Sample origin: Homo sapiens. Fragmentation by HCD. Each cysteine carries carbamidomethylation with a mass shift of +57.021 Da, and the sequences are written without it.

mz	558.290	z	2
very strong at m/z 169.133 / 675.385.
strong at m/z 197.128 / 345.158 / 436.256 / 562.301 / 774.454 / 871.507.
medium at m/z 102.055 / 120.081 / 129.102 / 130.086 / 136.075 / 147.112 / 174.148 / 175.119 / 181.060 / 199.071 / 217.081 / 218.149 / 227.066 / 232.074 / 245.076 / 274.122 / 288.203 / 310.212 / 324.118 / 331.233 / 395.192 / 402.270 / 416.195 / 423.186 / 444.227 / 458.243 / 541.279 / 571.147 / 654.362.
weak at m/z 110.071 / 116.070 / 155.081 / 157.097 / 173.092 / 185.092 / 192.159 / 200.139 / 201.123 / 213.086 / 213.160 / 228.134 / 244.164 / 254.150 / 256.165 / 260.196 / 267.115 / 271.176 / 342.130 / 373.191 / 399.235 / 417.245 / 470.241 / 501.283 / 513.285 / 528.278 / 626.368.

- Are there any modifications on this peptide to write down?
  The answer is no.

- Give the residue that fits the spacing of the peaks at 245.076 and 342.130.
  The gap equals 97.054 and corresponds to proline (P), which has a residue mass of 97.053.

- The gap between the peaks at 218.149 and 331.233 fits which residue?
  A gap of 113.084 fits leucine or isoleucine (L/I), residue mass 113.084.

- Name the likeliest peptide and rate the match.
  EDPVLCALAK, probability 99%

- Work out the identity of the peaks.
  y6 675.385, int. PV-CO 169.133, int. LCA 345.158, y5 562.301, y7 774.454, y8^2+ 436.256, int. PV 197.128, y8 871.507, b3-H2O 324.118, y1 147.112, y2 218.149, y1-H2O 129.102, b2-H2O 227.066, a2 217.081, int. PVLCA 541.279, int. CALA 416.195, y3 331.233, b2 245.076, y4 402.270, y1-NH3 130.086, b4-H2O 423.186, int. LCAL 458.243, int. PVLCAL 654.362, int. CA 232.074, int. PVL 310.212, int. VLCA 444.227, int. LC 274.122, a1 102.055, int. ALA 256.165, int. PVLC 470.241, int. VL 213.160, y2-NH3 201.123, y2-H2O 200.139, int. DP-CO 185.092, int. DP 213.086, b3 342.130, int. VLC 373.191

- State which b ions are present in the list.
  b2 and b3.